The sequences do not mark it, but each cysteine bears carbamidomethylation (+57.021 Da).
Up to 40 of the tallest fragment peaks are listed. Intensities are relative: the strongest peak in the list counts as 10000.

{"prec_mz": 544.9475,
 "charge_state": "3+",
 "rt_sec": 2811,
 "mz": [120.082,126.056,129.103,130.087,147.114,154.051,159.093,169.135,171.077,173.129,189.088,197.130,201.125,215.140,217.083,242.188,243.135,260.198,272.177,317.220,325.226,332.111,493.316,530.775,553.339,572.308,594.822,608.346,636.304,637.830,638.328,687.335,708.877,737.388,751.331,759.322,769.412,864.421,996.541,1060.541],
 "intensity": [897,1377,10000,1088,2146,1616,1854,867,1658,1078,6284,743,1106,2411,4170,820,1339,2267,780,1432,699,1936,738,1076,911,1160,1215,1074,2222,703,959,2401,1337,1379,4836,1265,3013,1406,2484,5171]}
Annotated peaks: {"147.114": "y1", "260.198": "y2", "317.220": "y3", "636.304": "y6", "751.331": "y7", "864.421": "y8", "1060.541": "y10", "530.775": "y10^2", "594.822": "y11^2", "708.877": "y13^2", "217.083": "b2", "332.111": "b3", "769.412": "b7", "129.103": "y1-18", "130.087": "y1-17", "242.188": "y2-18", "572.308": "y6-64", "687.335": "y7-64", "996.541": "y10-64", "189.088": "a2", "169.135": "internal PV-28", "197.130": "internal PV", "325.226": "internal KPV"}
Peptide call: SEDLKPVIDGM(+15.99)DGIK (confidence 0.99)
Modified residues: oxidation on M11; Calculated monoisotopic mass: 1631.8076 Da; Mass error: +8.0 ppm; Explained intensity: 74%; Backbone bonds with an ion: 10 of 14; Observed mass: 1631.821 Da; Order not fixed by the main ion series: S1-E2, P6-V7, G10-D12

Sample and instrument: The sample was taken from Homo sapiens. The data were collected using HCD fragmentation.